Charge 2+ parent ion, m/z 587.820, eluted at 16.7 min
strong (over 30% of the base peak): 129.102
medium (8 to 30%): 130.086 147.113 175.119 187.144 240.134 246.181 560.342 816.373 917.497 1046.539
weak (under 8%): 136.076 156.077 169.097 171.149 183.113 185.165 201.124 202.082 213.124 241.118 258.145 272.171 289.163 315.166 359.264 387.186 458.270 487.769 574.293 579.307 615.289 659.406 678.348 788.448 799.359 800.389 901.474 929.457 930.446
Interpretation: KEEEVSNLVK
How sure: 99%
PTMs: none; Calculated mass: 1173.6241 Da; Share of listed intensity explained: 71%; Backbone bonds with an ion: 8 of 9; Neutral mass: 1173.625 Da
Assignments:
y1-H2O: 129.102
y1-NH3: 130.086
y1: 147.113
b2-H2O: 240.134
y8: 917.497
b7: 816.373
y2: 246.181
y5: 560.342
y9: 1046.539
b8: 929.457
precursor-NH3++: 579.307
int SNL: 315.166
y7: 788.448
b2: 258.145
b7-NH3: 799.359
b5: 615.289
y6: 659.406
int SN: 202.082
b2-NH3: 241.118
b3: 387.186
y3: 359.264

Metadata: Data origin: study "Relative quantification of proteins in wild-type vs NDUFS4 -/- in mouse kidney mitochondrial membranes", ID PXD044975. Sampled organism(s): Mus musculus. Recorded for this sample: material: kidney mitochondrial membranes; genotype: wild type; health: healthy; time: age 4-5 weeks. Protease for the digest: trypsin. The mass spectrometer used was Q Exactive HF, with HCD as the fragmentation method.